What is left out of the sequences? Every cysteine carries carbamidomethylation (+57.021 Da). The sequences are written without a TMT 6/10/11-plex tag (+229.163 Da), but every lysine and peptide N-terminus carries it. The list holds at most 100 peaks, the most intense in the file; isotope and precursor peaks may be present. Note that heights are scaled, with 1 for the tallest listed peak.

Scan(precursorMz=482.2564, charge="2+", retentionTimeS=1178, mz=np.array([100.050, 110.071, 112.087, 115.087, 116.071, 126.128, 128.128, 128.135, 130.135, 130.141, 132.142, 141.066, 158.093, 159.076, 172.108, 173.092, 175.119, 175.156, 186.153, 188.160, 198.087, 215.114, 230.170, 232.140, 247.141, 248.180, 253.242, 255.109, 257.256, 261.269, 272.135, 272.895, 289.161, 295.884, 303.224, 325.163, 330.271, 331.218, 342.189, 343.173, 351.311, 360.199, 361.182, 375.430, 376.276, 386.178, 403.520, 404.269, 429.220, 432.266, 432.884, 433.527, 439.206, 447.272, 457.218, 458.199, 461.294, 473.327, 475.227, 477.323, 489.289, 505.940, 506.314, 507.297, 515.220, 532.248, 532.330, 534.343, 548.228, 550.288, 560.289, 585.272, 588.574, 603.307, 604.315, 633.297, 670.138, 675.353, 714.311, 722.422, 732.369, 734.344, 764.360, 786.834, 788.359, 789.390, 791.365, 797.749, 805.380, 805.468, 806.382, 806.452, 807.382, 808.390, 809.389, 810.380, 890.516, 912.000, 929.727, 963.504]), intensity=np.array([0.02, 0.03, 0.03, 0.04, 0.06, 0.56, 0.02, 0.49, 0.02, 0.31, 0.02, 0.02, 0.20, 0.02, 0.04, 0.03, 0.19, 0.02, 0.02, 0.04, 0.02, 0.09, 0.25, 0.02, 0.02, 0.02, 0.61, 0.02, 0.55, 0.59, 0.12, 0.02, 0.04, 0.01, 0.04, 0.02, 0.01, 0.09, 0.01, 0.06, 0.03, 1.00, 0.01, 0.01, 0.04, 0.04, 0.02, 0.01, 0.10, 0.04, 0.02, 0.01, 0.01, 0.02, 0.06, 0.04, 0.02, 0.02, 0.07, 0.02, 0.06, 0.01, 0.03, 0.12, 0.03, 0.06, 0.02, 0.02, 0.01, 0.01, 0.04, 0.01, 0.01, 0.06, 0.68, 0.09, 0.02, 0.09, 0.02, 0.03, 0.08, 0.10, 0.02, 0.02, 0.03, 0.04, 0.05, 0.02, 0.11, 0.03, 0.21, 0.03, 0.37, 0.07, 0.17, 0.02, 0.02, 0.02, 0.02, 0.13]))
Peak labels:
m/z 175.119: y1 +R
m/z 232.140: y2 +G
m/z 289.161: y3 +G
m/z 360.199: y4 +A
m/z 475.227: y5 +N(deam)
m/z 532.248: y6 +G
m/z 633.297: y7 +T
m/z 331.218: b1 +T
m/z 432.266: b2 +T
m/z 489.289: b3 +G
m/z 604.315: b4 +N(deam)
m/z 675.353: b5 +A
m/z 732.369: b6 +G
m/z 789.390: b7 +G
m/z 158.093: y1-NH3
m/z 215.114: y2-NH3
m/z 272.135: y3-NH3
m/z 342.189: y4-H2O
m/z 343.173: y4-NH3
m/z 458.199: y5-NH3
m/z 515.220: y6-NH3
m/z 303.224: a1
m/z 404.269: a2
m/z 461.294: a3
m/z 963.504: prec
m/z 112.087: R-NH3 immonium
m/z 230.170: tag ion
m/z 126.128: reporter
m/z 128.128: reporter
m/z 128.135: reporter
m/z 130.135: reporter
m/z 130.141: reporter
Leading candidate: TTGN(deam)AGGR
How sure: 0.99
Molecular formula: C35[13C]4H67N12[15N]O15
Monoisotopic mass: 962.4984 Da
Precursor error: -0.2 ppm
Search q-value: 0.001
Order taken from the database: none

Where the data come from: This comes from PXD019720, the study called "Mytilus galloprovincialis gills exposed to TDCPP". Source organism: Mytilus galloprovincialis. Recorded for this sample: run type: fraction series; material: gills; mixed conditions: control, solvent control (acetone) and TDCPP 10 µg/L at 7 and 28 days; extract: high pH reversed-phase peptide fraction; fraction: fraction 1. Enzymatic digestion was performed using trypsin. The peptides were measured on LTQ Orbitrap Elite.